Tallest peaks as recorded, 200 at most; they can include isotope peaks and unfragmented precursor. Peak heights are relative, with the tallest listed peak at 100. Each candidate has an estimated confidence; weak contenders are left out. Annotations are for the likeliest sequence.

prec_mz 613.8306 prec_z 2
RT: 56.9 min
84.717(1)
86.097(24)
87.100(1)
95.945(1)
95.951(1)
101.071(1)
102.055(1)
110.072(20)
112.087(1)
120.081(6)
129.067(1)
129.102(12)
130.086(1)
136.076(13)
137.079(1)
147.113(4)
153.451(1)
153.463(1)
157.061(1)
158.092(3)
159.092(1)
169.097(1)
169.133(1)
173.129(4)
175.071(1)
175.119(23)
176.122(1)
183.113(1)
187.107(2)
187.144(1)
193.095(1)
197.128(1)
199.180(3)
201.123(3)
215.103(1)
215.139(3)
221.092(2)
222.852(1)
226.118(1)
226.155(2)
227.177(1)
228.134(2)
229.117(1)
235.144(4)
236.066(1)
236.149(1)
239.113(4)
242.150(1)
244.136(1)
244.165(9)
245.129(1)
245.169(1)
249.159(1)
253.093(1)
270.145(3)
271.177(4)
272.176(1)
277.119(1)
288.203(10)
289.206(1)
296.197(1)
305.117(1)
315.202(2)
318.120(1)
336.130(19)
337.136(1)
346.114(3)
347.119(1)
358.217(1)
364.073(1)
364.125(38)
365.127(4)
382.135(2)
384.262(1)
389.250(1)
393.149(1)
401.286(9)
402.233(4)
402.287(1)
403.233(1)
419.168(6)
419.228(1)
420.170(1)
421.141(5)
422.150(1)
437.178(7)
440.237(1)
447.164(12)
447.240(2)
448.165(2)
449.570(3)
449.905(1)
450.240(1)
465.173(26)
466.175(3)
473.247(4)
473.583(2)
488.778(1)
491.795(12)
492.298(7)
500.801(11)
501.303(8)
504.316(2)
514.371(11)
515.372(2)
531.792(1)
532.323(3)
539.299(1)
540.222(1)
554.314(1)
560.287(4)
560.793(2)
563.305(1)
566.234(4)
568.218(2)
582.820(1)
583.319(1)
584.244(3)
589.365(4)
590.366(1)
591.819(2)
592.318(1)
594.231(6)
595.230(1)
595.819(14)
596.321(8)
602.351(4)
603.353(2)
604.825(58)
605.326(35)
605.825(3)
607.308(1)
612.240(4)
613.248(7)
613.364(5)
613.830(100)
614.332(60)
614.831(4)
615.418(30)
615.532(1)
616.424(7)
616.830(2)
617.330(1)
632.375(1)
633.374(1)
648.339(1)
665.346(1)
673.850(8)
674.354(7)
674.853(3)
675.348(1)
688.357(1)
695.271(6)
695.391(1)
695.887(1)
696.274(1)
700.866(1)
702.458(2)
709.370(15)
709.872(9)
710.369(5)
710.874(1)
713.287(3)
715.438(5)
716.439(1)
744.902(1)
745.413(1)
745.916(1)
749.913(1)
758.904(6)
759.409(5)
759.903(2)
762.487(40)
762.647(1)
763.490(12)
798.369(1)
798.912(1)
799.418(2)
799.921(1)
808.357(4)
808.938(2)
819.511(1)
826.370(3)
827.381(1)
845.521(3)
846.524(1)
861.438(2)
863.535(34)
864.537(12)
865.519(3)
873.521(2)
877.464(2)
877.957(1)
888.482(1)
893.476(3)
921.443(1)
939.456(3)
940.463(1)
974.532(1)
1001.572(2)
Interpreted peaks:
- y1+, 175.12
- y2+, 288.20
- y3+, 401.29
- y4+, 514.37
- y6+, 762.49
- y7+, 863.54
- y8++, 500.80
- b3+, 364.13
- b4+, 465.17
- b6+, 713.29
- b7+, 826.37
- b8+, 939.46
- y1-NH3+, 158.09
- y2-NH3+, 271.18
- y3-NH3+, 384.26
- y7-H2O+, 845.52
- y8-H2O++, 491.80
- b3-H2O+, 346.11
- b4-H2O+, 447.16
- b5-H2O+, 594.23
- b6-H2O+, 695.27
- b7-H2O+, 808.36
- b8-H2O+, 921.44
- a3+, 336.13
- a4+, 437.18
- precursor-H2O++, 604.83
- precursor++, 613.83
- internal-TL-CO, 187.14
- internal-TL-H2O, 197.13
- internal-LI-CO, 199.18
- internal-TL, 215.14
- internal-LI, 227.18
- internal-HT, 239.11
- internal-DH, 253.09
- Imm-L/I, 86.10
- Imm-Q, 101.07
- Imm-H, 110.07
- Imm-R-NH3, 112.09
- Imm-F, 120.08
- Imm-L/I isotope, 87.10
- y1+ isotope, 176.12
- y2+ isotope, 289.21
- a3+ isotope, 337.14
- b3-H2O+ isotope, 347.12
- b3+ isotope, 365.13
- y3+ isotope, 402.29
- b4-H2O+ isotope, 448.17
- b4+ isotope, 466.18
- y8-H2O++ isotope, 492.30
- y8++ isotope, 501.30
- y4+ isotope, 515.37
- b5-H2O+ isotope, 595.23
- precursor-H2O++ isotope, 605.33
- precursor-H2O++ 2nd isotope, 605.83
- precursor++ isotope, 614.33
- precursor++ 2nd isotope, 614.83
- b6-H2O+ isotope, 696.27
- y6+ isotope, 763.49
- y7-H2O+ isotope, 846.52
- y7+ isotope, 864.54
- b8+ isotope, 940.46
Top candidate: [Gln->pyro-Glu]-QDHTFTLILR
ID confidence: 99%
Modifications: cyclisation to pyroglutamate on the N-terminus | Elemental formula: C56H87N15O16 | Calculated monoisotopic mass: 1225.6455 Da | Share of listed intensity explained: 66% | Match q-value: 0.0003 | Source protein: PCI domain-containing protein (PSYICH_LOCUS8796, A0A9P0CZE2) | Position in protein: 344-353 | Order not shown by the fragments: Q1-D2, F5-T6

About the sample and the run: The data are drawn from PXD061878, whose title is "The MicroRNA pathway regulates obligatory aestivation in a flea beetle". Species: Psylliodes chrysocephalus. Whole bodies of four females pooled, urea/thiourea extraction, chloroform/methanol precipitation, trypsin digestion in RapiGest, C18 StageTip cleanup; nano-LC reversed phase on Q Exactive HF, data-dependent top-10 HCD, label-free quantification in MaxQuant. Sample details: material: whole body, adult females (pool of 4). Digestion: trypsin. MS2 fragmentation method: HCD.